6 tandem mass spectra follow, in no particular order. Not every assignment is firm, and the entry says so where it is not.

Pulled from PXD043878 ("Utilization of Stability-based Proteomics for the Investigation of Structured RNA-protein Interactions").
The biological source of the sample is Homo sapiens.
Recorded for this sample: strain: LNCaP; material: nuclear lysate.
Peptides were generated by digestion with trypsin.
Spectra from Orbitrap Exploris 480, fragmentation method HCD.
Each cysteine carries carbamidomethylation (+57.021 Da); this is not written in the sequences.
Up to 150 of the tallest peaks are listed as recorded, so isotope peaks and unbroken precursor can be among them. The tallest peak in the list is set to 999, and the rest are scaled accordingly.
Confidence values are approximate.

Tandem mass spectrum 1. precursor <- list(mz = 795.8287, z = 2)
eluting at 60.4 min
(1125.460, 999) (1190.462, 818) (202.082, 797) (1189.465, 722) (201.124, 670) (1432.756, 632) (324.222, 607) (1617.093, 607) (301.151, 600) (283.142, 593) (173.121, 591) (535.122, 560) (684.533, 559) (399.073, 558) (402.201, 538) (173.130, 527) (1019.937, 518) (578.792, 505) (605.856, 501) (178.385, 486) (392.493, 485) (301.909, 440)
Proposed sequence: NSVTPDM(+15.99)MEEMYK (prob. 30%); alternatively NSVTPDMM(+15.99)EEMYK (prob. 30%); alternatively NSVTPDMMEEM(+15.99)YK (prob. 25%)
The site of the modification is ambiguous.
Source protein: Large ribosomal subunit protein uL18 (RPL5, P46777)
Peak identities (top candidate):
b2 202.082
b3-H2O 283.142
b3 301.151
b4 402.201
y9-CH4SO 1125.460
y9 1189.465
y9 isotope 1190.462

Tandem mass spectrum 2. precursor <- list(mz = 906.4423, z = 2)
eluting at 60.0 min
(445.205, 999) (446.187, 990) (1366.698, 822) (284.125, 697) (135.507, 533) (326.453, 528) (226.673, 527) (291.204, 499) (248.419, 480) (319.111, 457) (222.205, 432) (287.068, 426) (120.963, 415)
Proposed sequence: AASSEAAPHHQPPLENR (prob. 60%)
Peak identities:
b5 446.187
y12 1366.698

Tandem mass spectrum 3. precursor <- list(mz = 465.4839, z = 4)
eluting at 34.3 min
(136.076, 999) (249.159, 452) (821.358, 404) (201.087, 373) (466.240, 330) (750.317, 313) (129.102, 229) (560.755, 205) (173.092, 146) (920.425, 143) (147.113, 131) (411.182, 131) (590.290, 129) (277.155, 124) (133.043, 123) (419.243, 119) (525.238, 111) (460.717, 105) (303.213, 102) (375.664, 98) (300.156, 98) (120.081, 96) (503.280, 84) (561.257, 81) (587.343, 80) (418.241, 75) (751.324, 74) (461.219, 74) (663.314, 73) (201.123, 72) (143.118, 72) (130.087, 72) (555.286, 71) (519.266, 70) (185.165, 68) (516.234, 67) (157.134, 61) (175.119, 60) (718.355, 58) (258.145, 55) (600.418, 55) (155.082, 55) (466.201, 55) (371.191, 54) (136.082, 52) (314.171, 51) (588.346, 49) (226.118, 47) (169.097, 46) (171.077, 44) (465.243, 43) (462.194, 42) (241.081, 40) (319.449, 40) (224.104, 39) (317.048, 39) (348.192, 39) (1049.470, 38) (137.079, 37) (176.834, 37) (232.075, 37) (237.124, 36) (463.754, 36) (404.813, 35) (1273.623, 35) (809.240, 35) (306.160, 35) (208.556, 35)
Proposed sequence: KEEKAEPPQAM(+15.99)NALMR (prob. 90%)
Formula: C77H131N23O26S2
Explained intensity: 5%
Cleavages seen: 5 of 15
Source protein: Interleukin enhancer-binding factor 3 (ILF3, Q12906)
Peak identities:
y1 175.119
b2 258.145
y2 306.160
y3 419.243
b9++ 519.266

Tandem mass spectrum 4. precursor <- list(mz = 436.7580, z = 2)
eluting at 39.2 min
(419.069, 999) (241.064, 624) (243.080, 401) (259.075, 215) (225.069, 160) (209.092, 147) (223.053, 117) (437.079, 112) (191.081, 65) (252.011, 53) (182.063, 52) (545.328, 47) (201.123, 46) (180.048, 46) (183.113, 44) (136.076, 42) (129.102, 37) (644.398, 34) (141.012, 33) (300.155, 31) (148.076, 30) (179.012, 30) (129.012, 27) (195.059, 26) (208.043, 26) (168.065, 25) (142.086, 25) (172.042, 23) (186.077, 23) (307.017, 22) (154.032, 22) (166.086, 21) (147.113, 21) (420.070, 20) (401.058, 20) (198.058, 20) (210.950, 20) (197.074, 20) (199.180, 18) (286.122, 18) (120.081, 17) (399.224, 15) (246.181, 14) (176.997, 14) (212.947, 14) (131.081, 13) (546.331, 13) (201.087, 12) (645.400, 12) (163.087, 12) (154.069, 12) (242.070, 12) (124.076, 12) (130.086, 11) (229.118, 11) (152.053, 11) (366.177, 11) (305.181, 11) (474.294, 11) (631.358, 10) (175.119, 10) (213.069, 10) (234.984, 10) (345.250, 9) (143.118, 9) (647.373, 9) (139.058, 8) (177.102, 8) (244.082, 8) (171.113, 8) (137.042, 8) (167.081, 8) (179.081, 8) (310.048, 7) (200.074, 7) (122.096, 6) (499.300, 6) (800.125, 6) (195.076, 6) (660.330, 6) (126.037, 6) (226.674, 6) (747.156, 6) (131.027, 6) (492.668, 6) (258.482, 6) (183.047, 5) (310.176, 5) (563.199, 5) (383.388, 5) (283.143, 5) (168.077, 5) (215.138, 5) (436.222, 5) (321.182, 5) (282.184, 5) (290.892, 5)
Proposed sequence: EVVAEVVK (prob. 90%)
Formula: C39H69N9O13
Explained intensity: 7%
Cleavages seen: 6 of 7
Source protein: H/ACA ribonucleoprotein complex subunit DKC1 (DKC1, O60832)
Peak identities:
y1-H2O 129.102
y1-NH3 130.086
y1 147.113
a2 201.123
b2 229.118
y2 246.181
b3-H2O 310.176
y3 345.250
b4 399.224
y4 474.294
y5 545.328
y5 isotope 546.331
y6 644.398
y6 isotope 645.400

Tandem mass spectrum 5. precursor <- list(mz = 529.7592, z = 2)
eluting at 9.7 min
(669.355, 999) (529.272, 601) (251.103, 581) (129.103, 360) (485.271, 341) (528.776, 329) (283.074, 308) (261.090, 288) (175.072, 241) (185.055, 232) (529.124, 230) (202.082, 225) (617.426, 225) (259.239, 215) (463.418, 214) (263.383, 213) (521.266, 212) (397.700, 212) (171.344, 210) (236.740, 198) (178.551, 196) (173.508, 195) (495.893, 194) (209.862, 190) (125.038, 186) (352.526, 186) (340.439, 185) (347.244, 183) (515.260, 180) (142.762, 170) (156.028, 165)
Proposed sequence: SSSQPSPSGPK (prob. 90%)
Formula: C43H71N13O18
Explained intensity: 23%
Cleavages seen: 3 of 10
Source protein: Testis-specific basic protein Y 1 (VCY, O14598)
Peak identities:
y1-H2O 129.103
b2 175.072
y5 485.271
y7 669.355

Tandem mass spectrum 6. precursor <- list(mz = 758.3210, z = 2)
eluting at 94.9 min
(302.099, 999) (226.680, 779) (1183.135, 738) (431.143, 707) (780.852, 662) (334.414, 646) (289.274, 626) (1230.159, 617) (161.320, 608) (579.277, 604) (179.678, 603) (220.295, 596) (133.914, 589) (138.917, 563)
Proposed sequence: (+42.01)-SGDEMIFDPTM(+15.99)SK (prob. 90%)
Formula: C63H98N14O25S2
Explained intensity: 25%
Cleavages seen: 3 of 12
Source protein: Eukaryotic translation initiation factor 2 subunit 2 (EIF2S2, P20042)
Peak identities:
b3 302.099
b4 431.143
y5 579.277